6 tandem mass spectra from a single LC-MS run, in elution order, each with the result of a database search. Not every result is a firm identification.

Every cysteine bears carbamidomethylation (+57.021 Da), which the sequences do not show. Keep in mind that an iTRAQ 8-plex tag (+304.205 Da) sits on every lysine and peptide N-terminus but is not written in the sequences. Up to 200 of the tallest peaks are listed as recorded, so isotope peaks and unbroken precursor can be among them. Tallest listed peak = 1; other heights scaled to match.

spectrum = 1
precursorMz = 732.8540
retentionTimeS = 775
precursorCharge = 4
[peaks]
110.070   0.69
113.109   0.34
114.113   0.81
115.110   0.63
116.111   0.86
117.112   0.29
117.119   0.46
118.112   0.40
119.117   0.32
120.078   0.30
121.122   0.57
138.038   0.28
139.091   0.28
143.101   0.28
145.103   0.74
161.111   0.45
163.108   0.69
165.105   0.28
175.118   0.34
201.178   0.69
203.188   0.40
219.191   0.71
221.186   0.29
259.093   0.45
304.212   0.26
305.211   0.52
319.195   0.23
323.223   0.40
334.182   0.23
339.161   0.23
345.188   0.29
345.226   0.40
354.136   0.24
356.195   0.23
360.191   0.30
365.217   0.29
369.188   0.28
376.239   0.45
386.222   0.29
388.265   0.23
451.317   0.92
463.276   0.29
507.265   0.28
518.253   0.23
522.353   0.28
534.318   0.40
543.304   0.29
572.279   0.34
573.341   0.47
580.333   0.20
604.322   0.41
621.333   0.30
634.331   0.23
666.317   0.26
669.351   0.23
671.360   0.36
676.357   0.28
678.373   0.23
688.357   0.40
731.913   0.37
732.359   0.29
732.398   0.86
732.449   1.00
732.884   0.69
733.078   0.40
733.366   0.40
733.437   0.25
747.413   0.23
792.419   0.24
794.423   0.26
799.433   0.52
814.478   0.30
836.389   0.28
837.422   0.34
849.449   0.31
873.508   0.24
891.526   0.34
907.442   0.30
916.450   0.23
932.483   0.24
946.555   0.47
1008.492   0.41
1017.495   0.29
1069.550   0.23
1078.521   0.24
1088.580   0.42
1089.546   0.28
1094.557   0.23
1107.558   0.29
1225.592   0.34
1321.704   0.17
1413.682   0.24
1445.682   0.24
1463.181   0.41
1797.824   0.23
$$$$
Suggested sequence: GTAHQVDENQMSTHATEVDVEGIR
How sure: good, 90%
Calculated mass: 2927.3986 Da
Residues the ladder does not order: G1-T2, H4-Q5, V6-D7, E8-M11, S12-T13, A15-V18, V20-E21, G22-I23
Explained peaks: 116.111 (reporter) | 114.113 (reporter) | 110.070 (Imm-H) | 115.110 (reporter) | 121.122 (reporter) | 305.211 (cleaved tag) | 799.433 (b5) | 573.341 (y5) | 117.119 (reporter) | 1088.580 (y10) | 118.112 (reporter) | 534.318 (b3) | 688.357 (y6) | 345.226 (y3) | 175.118 (y1) | 113.109 (reporter) | 1225.592 (y11) | 119.117 (reporter) | 117.112 (reporter) | 463.276 (b2) | 507.265 (b7 2+) | 1413.682 (y13)

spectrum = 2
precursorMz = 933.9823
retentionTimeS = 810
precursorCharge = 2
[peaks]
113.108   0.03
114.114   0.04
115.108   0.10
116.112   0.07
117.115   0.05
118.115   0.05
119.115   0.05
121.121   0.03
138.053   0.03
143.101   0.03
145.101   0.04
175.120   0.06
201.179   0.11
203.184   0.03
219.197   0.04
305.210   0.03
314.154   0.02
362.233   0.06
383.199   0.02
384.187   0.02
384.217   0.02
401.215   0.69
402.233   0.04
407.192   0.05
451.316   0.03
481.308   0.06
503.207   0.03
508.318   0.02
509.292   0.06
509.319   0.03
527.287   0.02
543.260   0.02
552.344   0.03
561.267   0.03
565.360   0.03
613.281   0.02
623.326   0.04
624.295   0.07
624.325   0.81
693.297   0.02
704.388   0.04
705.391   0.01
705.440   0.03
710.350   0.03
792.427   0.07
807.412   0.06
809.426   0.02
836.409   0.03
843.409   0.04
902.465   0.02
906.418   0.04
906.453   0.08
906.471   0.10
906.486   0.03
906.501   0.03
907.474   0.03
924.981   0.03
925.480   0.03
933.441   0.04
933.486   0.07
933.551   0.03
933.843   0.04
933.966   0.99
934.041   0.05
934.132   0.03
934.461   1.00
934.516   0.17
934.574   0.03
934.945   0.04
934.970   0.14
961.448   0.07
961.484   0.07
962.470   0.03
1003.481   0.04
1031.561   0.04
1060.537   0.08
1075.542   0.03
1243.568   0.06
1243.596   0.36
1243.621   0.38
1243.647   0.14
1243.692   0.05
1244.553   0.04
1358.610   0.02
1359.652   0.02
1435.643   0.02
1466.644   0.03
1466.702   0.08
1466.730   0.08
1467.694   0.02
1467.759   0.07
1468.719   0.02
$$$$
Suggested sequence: GFDPANPGPPPDPER
How sure: firm, 99%
Calculated mass: 1865.9215 Da
Residues the ladder does not order: P4-A5, P7-G8, P10-D12, P13-E14
Explained peaks: 934.461 (precursor 2+ 13C) | 933.966 (precursor 2+) | 624.325 (b3) | 401.215 (y3) | 1243.596 (y12) | 906.471 (b6) | 115.108 (reporter) | 1466.730 (b12) | 1060.537 (b8) | 792.427 (b5) | 961.484 (y9) | 116.112 (reporter) | 807.412 (y7) | 175.120 (y1) | 362.233 (b1) | 481.308 (a2) | 119.115 (reporter) | 118.115 (reporter) | 117.115 (reporter) | 407.192 (internal-PPPD) | 114.114 (reporter) | 561.267 (internal-PGPPPD) | 925.480 (precursor-H2O 2+ 13C) | 113.108 (reporter) | 710.350 (y6) | 907.474 (b6 13C) | 121.121 (reporter) | 1075.542 (y10) | 924.981 (precursor-H2O 2+) | 384.187 (y3-NH3) | 383.199 (y3-H2O) | 1358.610 (y13)

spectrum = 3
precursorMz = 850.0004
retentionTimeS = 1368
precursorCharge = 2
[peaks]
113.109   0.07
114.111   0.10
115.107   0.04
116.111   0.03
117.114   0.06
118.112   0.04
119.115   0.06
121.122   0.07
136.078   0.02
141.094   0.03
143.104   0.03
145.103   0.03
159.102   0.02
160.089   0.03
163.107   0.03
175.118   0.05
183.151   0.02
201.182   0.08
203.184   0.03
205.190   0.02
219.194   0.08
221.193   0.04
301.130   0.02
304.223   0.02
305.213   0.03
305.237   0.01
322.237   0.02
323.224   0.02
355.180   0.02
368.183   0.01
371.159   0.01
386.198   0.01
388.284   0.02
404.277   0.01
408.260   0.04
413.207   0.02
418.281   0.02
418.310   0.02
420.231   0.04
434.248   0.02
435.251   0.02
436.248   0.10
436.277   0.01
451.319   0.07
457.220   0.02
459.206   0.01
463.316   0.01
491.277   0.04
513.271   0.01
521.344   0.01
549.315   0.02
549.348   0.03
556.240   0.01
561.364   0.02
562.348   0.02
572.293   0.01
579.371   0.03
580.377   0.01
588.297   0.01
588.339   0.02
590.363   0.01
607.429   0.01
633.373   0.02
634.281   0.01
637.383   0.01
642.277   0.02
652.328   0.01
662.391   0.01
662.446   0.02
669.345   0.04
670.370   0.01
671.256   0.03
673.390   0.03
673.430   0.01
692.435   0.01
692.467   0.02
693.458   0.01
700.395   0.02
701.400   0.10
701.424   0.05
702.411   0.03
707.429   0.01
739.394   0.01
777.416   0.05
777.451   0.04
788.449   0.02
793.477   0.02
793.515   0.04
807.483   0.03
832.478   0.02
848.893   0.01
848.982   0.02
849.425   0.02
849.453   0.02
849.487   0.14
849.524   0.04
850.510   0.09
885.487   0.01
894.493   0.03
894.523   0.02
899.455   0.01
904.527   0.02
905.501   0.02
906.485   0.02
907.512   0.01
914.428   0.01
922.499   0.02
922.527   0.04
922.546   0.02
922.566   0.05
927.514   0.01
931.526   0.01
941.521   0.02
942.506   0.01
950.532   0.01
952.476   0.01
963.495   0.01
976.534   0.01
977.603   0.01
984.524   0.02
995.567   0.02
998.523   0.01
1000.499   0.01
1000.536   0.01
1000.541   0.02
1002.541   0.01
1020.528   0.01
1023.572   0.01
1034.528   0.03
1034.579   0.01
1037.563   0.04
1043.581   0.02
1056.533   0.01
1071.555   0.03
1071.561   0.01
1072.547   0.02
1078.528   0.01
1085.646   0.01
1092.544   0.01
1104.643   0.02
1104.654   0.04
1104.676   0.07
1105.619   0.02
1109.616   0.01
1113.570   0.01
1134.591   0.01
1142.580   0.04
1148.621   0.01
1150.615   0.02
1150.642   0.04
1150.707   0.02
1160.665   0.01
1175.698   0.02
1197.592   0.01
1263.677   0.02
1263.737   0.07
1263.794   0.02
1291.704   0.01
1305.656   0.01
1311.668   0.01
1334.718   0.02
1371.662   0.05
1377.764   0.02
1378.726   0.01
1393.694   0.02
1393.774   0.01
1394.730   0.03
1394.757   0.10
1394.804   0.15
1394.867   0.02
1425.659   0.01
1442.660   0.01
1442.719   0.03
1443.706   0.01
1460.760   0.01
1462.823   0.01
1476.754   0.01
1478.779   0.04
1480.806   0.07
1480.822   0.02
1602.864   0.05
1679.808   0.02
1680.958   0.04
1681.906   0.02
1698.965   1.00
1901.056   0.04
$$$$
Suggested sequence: MILDEWKR
How sure: fair, 75%
Explained peaks: 436.248 (b1) | 114.111 (reporter) | 121.122 (reporter) | 113.109 (reporter) | 1263.737 (y7) | 119.115 (reporter) | 117.114 (reporter) | 175.118 (y1) | 115.107 (reporter) | 777.451 (b4) | 118.112 (reporter) | 1150.642 (y6) | 408.260 (a1) | 1037.563 (y5) | 116.111 (reporter) | 305.213 (cleaved tag) | 549.348 (b2) | 922.546 (y4) | 906.485 (b5) | 905.501 (y4-NH3) | 904.527 (y4-H2O) | 521.344 (a2) | 1020.528 (y5-NH3) | 607.429 (y2)

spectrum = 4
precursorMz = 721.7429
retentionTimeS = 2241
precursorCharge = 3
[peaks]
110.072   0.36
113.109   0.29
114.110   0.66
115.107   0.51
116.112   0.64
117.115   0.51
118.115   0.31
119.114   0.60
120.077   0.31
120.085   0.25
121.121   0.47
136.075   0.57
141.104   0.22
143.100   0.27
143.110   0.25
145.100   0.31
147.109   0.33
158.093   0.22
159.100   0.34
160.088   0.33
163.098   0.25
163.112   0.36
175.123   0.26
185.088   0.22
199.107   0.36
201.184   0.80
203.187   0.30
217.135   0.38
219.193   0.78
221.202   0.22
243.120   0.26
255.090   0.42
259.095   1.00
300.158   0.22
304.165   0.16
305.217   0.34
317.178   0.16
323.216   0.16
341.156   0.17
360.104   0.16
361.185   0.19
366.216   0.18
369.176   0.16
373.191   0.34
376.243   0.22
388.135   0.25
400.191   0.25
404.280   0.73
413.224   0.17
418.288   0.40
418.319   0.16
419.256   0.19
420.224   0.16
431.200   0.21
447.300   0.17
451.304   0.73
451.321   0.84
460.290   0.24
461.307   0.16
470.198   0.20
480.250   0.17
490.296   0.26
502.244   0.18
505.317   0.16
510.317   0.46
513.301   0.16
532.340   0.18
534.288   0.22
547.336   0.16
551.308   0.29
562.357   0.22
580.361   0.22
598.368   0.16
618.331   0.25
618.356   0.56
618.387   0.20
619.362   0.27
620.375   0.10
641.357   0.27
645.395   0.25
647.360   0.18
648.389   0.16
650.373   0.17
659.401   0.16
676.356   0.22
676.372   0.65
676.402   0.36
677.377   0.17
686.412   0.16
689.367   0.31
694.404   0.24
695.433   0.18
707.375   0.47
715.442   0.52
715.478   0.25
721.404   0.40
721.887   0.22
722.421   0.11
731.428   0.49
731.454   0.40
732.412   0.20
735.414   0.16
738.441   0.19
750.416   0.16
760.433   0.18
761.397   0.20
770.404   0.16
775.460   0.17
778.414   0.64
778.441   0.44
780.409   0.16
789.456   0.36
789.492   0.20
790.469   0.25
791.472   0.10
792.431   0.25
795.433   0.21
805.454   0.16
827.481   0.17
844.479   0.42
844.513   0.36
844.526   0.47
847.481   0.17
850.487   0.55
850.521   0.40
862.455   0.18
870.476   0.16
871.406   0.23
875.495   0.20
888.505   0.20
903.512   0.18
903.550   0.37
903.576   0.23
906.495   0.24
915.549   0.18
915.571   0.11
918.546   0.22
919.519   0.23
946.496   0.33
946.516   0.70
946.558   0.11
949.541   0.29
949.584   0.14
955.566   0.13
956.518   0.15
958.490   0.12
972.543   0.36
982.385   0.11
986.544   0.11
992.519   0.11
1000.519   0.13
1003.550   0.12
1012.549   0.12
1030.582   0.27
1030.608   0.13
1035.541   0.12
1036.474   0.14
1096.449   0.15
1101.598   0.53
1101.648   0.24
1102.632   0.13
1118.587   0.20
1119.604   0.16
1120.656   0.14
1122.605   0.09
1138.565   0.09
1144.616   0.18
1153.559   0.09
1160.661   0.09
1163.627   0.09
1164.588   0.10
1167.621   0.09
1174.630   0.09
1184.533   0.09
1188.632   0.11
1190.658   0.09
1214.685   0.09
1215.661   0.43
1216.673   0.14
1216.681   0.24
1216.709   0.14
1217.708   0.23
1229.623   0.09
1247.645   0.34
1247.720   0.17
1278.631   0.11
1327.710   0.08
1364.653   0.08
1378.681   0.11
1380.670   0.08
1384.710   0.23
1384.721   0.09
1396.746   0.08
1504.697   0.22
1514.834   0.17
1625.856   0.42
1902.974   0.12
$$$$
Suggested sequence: NAQLIADAIVGVNEK
How sure: good, 90%
Calculated mass: 2162.2520 Da
Residues the ladder does not order: A8-I9, G11-V12
Explained peaks: 451.321 (y1) | 114.110 (reporter) | 116.112 (reporter) | 119.114 (reporter) | 618.356 (b3) | 850.487 (y5) | 115.107 (reporter) | 117.115 (reporter) | 731.428 (b4) | 121.121 (reporter) | 844.526 (b5) | 676.402 (y3-H2O) | 118.115 (reporter) | 113.109 (reporter) | 619.362 (b3 13C) | 1030.582 (b7) | 490.296 (b2) | 694.404 (y3) | 562.357 (y2-H2O) | 580.361 (y2) | 419.256 (b1) | 915.549 (b6) | 775.460 (y4-H2O) | 827.481 (b5-NH3) | 1214.685 (b9)

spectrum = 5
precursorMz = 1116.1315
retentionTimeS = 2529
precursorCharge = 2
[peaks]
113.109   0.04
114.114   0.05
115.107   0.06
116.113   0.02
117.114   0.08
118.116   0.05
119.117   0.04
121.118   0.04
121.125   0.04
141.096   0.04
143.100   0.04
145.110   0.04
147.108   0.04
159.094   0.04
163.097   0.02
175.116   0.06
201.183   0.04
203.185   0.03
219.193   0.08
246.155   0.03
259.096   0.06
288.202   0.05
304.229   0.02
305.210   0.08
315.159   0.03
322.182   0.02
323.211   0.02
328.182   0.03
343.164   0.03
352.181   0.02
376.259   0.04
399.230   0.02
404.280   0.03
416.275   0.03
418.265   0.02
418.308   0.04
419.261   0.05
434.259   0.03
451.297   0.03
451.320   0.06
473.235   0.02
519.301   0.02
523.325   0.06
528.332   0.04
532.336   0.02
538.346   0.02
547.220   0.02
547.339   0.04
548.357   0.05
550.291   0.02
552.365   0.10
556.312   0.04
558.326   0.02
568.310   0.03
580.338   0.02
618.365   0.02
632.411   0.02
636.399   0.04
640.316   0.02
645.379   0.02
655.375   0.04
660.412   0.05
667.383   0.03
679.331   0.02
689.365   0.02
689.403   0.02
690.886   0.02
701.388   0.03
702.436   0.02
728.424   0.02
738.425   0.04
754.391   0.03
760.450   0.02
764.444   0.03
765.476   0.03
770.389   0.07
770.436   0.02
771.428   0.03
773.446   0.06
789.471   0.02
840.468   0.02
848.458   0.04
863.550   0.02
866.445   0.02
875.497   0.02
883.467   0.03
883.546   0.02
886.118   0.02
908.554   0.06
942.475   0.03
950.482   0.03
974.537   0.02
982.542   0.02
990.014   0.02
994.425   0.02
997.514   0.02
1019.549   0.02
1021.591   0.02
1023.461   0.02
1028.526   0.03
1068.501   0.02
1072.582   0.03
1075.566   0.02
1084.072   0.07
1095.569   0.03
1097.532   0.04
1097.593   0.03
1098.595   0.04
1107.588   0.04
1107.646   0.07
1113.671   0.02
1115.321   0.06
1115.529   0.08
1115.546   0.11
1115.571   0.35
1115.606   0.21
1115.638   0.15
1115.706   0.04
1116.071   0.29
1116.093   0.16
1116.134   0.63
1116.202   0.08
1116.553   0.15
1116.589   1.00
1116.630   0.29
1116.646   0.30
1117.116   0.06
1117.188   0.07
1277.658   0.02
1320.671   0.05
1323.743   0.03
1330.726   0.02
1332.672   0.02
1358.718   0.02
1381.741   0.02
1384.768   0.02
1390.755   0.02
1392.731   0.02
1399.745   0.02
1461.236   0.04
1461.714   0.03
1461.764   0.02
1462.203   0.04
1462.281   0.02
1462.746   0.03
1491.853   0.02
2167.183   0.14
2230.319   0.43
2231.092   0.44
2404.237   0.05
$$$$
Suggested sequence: NHVDLVDLLGIADTK
How sure: good, 90%
Calculated mass: 2230.2783 Da
Residues the ladder does not order: D4-V6
Explained peaks: 1116.134 (precursor 2+) | 552.365 (y2) | 305.210 (cleaved tag) | 117.114 (reporter) | 1107.646 (precursor-NH3 2+) | 451.320 (y1) | 115.107 (reporter) | 419.261 (b1) | 114.114 (reporter) | 118.116 (reporter) | 1098.595 (b7 13C) | 556.312 (b2) | 113.109 (reporter) | 655.375 (b3) | 119.117 (reporter) | 121.118 (reporter) | 738.425 (y4) | 1097.593 (b7) | 667.383 (y3) | 1323.743 (b9) | 116.113 (reporter) | 840.468 (b13 2+) | 982.542 (b6) | 690.886 (b10 2+)

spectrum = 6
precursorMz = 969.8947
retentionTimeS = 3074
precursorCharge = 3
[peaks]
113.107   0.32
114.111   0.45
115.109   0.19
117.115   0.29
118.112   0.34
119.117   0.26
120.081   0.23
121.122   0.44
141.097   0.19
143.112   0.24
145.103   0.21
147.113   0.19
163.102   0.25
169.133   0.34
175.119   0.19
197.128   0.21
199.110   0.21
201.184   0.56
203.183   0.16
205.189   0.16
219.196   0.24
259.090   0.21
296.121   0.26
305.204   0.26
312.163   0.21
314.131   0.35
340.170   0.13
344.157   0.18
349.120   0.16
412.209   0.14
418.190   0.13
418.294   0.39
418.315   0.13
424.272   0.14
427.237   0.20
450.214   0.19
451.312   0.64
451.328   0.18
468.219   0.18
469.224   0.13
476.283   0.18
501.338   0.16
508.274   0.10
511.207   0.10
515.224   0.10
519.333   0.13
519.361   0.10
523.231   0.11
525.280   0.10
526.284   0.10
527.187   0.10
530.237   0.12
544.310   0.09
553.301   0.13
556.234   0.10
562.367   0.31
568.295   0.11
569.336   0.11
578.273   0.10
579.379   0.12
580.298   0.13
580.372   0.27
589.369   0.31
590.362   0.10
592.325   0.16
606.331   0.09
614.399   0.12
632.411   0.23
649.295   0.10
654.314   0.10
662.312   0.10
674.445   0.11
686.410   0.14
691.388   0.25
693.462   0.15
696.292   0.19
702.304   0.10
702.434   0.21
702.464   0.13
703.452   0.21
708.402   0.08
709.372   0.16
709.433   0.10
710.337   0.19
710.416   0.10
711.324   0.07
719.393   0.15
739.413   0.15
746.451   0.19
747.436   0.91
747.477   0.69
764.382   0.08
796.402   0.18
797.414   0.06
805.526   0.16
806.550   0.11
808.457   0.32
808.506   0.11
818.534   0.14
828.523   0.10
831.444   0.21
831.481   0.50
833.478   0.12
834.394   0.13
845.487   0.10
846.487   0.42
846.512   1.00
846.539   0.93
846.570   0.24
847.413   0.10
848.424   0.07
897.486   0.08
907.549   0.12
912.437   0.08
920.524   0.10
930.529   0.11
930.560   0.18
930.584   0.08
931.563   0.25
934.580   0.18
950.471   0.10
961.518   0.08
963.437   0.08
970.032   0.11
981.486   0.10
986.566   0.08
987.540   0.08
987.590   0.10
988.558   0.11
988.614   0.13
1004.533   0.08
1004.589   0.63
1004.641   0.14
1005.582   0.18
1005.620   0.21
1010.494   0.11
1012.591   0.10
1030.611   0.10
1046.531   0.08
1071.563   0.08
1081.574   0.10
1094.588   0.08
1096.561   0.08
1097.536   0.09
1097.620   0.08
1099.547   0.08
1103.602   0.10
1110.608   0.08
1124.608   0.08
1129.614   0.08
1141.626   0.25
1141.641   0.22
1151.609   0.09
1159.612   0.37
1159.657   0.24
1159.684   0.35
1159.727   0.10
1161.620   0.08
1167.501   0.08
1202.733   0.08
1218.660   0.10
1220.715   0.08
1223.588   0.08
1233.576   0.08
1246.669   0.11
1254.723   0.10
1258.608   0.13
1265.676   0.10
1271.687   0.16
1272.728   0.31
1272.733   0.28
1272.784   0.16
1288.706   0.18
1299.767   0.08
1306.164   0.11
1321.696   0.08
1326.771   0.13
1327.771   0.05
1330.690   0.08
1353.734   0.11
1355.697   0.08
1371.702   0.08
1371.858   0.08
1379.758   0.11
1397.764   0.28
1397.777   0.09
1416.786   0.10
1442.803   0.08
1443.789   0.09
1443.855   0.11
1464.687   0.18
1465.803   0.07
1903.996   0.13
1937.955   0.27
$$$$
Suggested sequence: ITLDVPSELVALSNM[Oxidation]PVVEEK
How sure: good, 90%
Calculated mass: 2906.6136 Da
Residues the ladder does not order: L3-V5, P6-S7, V10-A11, L12-S13, V18-E20
Explained peaks: 846.512 (b5) | 451.312 (y1) | 1004.589 (y6) | 114.111 (reporter) | 121.122 (reporter) | 418.294 (b1) | 118.112 (reporter) | 113.107 (reporter) | 808.457 (y4) | 117.115 (reporter) | 1272.733 (b9) | 119.117 (reporter) | 691.388 (y3-H2O) | 1159.657 (b8) | 1141.641 (b8-H2O) | 115.109 (reporter) | 1288.706 (y9-CH4SO) | 501.338 (b2-H2O) | 519.333 (b2) | 1903.996 (b15) | 907.549 (y5) | 1254.723 (b9-H2O) | 1265.676 (y8) | 1030.611 (b7) | 1012.591 (b7-H2O) | 828.523 (b5-H2O) | 1151.609 (y7) | 1129.614 (y18-H2O 2+) | 986.566 (y6-H2O) | 1465.803 (y10)

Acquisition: Organism: Arachis hypogaea. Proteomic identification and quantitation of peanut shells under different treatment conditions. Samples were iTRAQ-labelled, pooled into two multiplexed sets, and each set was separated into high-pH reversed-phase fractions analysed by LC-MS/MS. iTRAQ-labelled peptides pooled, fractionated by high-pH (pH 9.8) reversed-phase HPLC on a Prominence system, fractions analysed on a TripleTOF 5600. Recorded for this sample: run type: fraction series; material: shell; extract: high-pH reversed-phase peptide fraction; itraq channels: mixed treatment conditions. The proteins underwent trypsin digestion. MS/MS acquired on TripleTOF 5600.